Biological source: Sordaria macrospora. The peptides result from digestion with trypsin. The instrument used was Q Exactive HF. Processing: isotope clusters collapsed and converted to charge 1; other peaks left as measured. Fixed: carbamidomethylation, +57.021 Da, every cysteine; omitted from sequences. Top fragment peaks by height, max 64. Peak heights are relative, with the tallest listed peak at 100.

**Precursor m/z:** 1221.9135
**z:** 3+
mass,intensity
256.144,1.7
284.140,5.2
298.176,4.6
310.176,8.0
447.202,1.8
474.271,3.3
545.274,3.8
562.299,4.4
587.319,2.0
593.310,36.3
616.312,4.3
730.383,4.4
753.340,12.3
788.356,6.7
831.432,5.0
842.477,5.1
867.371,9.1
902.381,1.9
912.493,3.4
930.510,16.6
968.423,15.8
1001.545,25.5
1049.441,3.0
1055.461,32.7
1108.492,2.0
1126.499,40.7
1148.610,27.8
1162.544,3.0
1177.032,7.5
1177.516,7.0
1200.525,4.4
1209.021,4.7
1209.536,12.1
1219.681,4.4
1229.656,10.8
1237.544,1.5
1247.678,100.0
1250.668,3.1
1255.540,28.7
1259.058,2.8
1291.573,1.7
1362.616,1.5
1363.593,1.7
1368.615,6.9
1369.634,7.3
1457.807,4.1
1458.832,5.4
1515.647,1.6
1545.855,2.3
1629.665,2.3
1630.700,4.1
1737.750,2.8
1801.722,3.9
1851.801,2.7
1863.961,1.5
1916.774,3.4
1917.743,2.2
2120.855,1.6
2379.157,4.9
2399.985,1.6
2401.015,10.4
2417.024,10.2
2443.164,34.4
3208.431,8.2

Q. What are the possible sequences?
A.
* KVGYNPATVAFVPISGFNGDNM[+15.9949]LEASTNCPWYK	very strong

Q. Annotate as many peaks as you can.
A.
1247.678,b12
1126.499,y9
593.310,y4
1055.461,y8
1255.540,y10
1148.610,b11
1001.545,b10
930.510,b9
968.423,y7
753.340,y5
1229.656,b12-H2O
2417.024,y21
867.371,y6
310.176,y2
1177.032,y21-CH4SO++
1368.615,y11
284.140,internal-PW
831.432,b8
1209.021,y21++
298.176,internal-PIS
730.383,b7
562.299,b5
1219.681,a12
1200.525,y21-NH3++
616.312,internal-PISGFN
1457.807,b14
1801.722,y15
545.274,b5-NH3
912.493,b9-H2O
1737.750,y15-CH4SO
1851.801,y16-CH4SO
1108.492,y9-H2O
587.319,internal-PATVAF
447.202,internal-PWY
256.144,internal-PW-CO
1515.647,y12
2399.985,y21-NH3
1237.544,y10-H2O